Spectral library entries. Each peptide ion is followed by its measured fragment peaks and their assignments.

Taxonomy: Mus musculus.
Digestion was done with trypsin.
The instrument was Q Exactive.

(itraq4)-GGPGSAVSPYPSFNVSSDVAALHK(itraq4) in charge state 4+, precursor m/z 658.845
110.071;11 [Imm-H]
120.081;20 [Imm-F]
136.076;45 [Imm-Y]
145.108;11 [intact tag]
157.097;21 [internal SP-CO]
167.082;11 [internal SP-H2O]
169.097;6 [internal VS-H2O]
175.119;10
185.092;28 [internal SP]
186.124;11 [internal NV-CO]
187.108;8 [internal VS]
207.113;9
214.118;6 [internal NV]
214.641;10 [y2(2+)]
233.128;44 [internal PY-CO]
259.152;6 [b2]
261.123;14 [internal PY]
262.118;13 [internal FN]
277.146;11
291.215;54 [y1]
314.150;12 [internal PSF-H2O]
332.160;7 [internal PSF]
349.150;8 [internal SFN]
370.196;20
379.202;12
413.226;14 [b4]
418.206;6
428.274;78 [y2]
446.203;31 [internal PSFN]
471.305;10
472.264;9 [a5]
482.248;42 [b5-H2O]
500.258;48 [b5]
517.277;12
536.299;12 [y9(2+)]
539.293;6 [y14(3+)]
541.358;27 [y3]
543.301;14 [a6]
545.270;17 [internal PSFNV]
553.285;49 [b6-H2O]
571.296;100 [b6]
584.388;7
612.396;28 [y4]
642.369;9 [a7]
642.856;6 [y11(2+)]
670.365;46 [b7]
674.343;8
683.433;38 [y5]
716.393;6 [y12(2+)]
739.386;63 [b8-H2O]
748.342;18
757.396;36 [b8]
773.416;6
782.503;17 [y6]
808.432;18 [y14(2+)]
834.364;8
874.461;7
897.527;13 [y7]
911.405;11
984.560;22 [y8]
1017.511;9 [b10]
1071.592;61 [y9]
1170.661;14 [y10]
1284.704;9 [y11]
Est. probability: 99%